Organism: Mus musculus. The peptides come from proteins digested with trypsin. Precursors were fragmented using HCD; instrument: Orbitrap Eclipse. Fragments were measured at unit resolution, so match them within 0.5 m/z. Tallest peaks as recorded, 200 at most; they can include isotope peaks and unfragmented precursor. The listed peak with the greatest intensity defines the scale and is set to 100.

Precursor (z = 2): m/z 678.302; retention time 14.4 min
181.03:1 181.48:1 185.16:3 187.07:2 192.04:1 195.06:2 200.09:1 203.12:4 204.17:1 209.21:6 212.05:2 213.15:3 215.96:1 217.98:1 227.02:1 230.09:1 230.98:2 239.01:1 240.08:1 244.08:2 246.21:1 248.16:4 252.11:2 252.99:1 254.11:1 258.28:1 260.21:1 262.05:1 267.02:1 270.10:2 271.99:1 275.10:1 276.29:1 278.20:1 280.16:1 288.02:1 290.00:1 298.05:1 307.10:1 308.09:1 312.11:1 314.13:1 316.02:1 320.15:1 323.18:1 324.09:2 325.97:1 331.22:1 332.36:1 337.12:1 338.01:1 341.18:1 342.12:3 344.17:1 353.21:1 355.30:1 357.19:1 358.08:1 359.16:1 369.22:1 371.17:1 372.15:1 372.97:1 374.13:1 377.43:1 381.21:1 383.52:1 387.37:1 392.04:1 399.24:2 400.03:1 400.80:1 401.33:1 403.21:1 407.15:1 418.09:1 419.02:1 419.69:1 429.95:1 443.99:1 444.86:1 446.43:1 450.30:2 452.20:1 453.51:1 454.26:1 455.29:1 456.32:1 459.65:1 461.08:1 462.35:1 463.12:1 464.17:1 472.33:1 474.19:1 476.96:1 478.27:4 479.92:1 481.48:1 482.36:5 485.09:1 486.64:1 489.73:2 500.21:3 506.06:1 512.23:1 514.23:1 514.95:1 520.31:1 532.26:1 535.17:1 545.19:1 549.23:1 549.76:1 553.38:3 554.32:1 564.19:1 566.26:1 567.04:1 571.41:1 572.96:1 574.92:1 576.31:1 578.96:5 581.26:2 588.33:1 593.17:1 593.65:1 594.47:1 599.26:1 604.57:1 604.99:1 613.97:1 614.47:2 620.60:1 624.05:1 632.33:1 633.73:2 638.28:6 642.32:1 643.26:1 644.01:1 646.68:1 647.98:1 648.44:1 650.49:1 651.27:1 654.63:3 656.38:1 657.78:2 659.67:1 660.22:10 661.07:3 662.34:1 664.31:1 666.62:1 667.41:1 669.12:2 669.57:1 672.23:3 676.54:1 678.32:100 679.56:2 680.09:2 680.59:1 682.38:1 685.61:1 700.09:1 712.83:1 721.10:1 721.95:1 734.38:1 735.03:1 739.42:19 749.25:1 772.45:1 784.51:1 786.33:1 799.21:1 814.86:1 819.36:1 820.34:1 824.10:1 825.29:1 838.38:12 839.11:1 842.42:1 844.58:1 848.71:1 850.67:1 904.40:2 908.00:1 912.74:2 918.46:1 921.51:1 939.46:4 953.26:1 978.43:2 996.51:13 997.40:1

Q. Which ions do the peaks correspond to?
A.
m/z 248.16: y2 +TK
m/z 478.27: y4 +TE
m/z 638.28: y5 +C(+57.02)
m/z 739.42: y6 +T
m/z 838.38: y7 +V
m/z 939.46: y8 +T
m/z 996.51: y9 +G
m/z 230.98: b2 +ET
m/z 978.43: y9-H2O
m/z 213.15: b2-H2O
m/z 342.12: b3-H2O
m/z 399.24: b4-H2O
m/z 500.21: b5-H2O
m/z 599.26: b6-H2O
m/z 203.12: a2
m/z 997.40: y9 isotope

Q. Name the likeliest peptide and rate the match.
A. ETEGTVTC(+57.02)TETK
P(correct): 99%